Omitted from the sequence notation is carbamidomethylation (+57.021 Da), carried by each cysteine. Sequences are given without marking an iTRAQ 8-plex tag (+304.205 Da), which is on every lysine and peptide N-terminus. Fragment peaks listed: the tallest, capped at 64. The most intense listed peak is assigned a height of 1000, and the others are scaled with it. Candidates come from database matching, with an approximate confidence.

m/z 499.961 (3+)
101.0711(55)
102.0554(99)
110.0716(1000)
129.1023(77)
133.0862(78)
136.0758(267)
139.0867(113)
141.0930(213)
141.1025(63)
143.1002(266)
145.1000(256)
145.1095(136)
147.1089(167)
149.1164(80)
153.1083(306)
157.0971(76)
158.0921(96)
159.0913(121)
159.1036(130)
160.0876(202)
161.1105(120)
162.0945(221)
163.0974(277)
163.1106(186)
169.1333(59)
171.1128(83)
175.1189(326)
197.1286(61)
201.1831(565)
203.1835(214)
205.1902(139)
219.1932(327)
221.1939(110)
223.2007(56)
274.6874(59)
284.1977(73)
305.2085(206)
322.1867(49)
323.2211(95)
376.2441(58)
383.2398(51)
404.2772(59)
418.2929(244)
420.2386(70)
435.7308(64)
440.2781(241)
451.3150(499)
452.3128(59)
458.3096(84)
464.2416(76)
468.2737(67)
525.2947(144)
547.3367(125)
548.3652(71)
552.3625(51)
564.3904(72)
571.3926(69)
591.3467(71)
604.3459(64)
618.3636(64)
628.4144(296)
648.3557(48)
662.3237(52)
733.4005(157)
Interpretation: LEAN(deam)HGLLVAR
Confidence: confident
Runners-up: none in contention
Mods: deamidation on N4
Theoretical neutral mass: 1496.8618 Da
Explained intensity: 28%
Backbone bonds with an ion: 7 of 10
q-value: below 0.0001
Protein match: Caveolae-associated protein 3 (CAVIN3, Q969G5)
Location: 109-119
Taxon: Homo sapiens
Residues the ladder does not order: A3-N4, L8-A10
Peaks accounted for:
- immonium E, 102.0554
- immonium H, 110.0716
- y1-NH3, 158.0921
- y1, 175.1189
- int GLL, 284.1977
- y7++, 383.2398
- b1, 418.2929
- b5++, 435.7308
- y4, 458.3096
- b6++, 464.2416
- b2, 547.3367
- y5, 571.3926
- y6, 628.4144
- b4, 733.4005

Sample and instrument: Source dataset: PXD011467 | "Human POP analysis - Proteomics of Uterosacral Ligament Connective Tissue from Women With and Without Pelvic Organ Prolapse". The material is from Homo sapiens. Sample details: material: uterosacral ligament connective tissue. Protease: trypsin. Run on Q Exactive.